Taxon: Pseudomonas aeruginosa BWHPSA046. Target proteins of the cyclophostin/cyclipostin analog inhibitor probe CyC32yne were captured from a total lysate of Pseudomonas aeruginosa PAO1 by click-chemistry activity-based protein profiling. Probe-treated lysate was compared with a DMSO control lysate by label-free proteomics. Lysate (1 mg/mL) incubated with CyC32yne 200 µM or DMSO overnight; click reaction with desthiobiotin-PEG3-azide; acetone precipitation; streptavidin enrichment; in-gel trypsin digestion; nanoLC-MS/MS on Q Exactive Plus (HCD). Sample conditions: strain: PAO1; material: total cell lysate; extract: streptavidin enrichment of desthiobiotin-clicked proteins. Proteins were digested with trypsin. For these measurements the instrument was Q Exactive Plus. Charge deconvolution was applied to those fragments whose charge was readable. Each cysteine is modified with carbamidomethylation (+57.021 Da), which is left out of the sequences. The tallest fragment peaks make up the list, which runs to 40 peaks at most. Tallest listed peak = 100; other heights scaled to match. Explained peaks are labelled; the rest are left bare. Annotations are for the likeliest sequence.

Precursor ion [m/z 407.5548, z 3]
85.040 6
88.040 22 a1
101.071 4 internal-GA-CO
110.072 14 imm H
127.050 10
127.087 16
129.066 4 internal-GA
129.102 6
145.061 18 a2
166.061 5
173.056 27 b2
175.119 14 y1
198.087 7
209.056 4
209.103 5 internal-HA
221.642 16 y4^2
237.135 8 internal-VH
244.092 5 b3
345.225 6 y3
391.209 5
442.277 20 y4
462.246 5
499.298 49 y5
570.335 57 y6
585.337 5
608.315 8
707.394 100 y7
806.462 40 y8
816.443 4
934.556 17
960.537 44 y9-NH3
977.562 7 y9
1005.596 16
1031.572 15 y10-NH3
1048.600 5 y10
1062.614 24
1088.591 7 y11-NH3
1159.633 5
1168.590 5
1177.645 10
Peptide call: DGAK(+43.01)VHAGPAVR, 90%
Formula: C51H85N19O16
Calculated mass: 1219.6422 Da
Precursor mass error: +0.3 ppm
Matched intensity: 76%
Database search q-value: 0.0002
Residues the ladder does not order: D1-G2, A10-V11